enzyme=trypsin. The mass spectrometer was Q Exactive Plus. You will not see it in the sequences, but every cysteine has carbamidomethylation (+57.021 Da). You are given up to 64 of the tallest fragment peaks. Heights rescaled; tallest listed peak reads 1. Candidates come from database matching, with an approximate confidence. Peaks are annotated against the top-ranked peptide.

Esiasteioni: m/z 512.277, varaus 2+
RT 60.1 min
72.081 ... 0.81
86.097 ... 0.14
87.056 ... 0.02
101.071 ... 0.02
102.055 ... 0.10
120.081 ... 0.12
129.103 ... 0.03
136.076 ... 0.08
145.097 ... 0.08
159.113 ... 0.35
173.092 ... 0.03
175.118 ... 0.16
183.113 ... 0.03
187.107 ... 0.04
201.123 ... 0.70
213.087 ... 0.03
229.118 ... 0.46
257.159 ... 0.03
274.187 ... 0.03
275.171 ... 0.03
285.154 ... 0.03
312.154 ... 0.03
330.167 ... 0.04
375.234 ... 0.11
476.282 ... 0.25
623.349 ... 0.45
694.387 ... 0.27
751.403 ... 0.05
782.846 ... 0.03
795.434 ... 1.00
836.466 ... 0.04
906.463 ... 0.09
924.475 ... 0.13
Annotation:
m/z 795.43: y7
m/z 72.08: immonium V
m/z 201.12: a2
m/z 229.12: b2
m/z 623.35: y5
m/z 694.39: y6
m/z 476.28: y4
m/z 175.12: y1
m/z 924.48: y8
m/z 120.08: immonium F
m/z 375.23: y3
m/z 102.06: immonium E
m/z 906.46: y8-H2O
m/z 145.10: int(TA-CO)
m/z 330.17: b3
m/z 312.15: b3-H2O
m/z 257.16: y2-NH3
m/z 173.09: int(TA)
m/z 274.19: y2
Leading candidate: VETAFTTVR
P(correct): 99%
PTMs: none
Share of listed intensity explained: 84%
Bond coverage: 8 of 8
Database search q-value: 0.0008
Termini: one end was not made by the enzyme